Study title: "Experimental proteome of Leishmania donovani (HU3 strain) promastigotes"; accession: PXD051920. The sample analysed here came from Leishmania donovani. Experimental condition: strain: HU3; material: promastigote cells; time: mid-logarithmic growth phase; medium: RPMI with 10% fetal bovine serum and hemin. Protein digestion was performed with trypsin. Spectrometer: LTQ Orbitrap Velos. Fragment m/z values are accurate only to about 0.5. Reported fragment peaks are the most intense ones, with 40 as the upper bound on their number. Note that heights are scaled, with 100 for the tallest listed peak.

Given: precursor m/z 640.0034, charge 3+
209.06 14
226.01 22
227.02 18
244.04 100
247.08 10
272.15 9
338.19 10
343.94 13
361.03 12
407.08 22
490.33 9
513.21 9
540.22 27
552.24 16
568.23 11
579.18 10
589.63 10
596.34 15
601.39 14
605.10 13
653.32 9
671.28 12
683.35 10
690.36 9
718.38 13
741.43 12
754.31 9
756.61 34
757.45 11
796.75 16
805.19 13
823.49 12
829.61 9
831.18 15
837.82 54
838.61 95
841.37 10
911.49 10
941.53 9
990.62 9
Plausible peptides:
  DQYGNYVIQHVLQNVK: 90%
Bond coverage: 6 of 15
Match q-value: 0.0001
Observed mass: 1916.988 Da
Marked peaks: 601.39: y5+; 540.22: y9++; 589.63: y10++; 671.28: y11++; 756.61: y13++; 244.04: b2+; 407.08: b3+; 741.43: b6+; 683.35: y6-NH3+; 226.01: b2-H2O+; 837.82: y14++ or y7+